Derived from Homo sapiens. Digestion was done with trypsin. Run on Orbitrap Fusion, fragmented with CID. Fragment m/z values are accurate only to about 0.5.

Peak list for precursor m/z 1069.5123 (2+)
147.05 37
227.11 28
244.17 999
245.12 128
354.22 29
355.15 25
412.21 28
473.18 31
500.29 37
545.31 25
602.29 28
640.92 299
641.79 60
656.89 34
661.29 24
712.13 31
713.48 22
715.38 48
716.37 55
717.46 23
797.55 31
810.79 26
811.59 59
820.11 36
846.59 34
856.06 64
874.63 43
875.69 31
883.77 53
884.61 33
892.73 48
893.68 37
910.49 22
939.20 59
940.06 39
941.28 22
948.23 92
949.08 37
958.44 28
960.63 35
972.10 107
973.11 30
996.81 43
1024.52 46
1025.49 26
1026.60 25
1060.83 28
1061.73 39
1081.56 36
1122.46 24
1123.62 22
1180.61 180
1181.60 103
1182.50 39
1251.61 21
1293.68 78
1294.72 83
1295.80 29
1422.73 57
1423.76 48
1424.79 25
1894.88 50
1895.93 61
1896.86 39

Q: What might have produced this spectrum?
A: VMSNLVEHNGVLESEAGQPQ (99%)

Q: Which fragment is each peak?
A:
147.05: y(1)
227.11: y(2)-17
244.17: y(2)
354.22: y(3)-18
412.21: y(4)-17
500.29: y(5)
545.31: b(5)
716.37: y(7)
717.46: y(7) isotope
797.55: y(15)(2+)
910.49: b(8)
948.23: b(18)(2+)
958.44: y(9)
1024.52: b(9)
1025.49: b(9) isotope
1081.56: b(10)
1180.61: b(11)
1181.60: b(11) isotope
1293.68: b(12)
1422.73: b(13)
1423.76: b(13) isotope
1894.88: b(18)
1895.93: b(18) isotope

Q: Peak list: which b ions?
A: b5, b8, b9, b10, b11, b12, b13 and b18.

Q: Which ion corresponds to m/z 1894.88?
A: That peak, m/z 1894.88, is b(18): the first 18 residues (VMSNLVEHNGVLESEAGQ), charge 1+.

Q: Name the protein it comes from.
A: Ribosomal RNA processing protein 1 homolog B (RRP1B, Q14684), residues 601 to 620.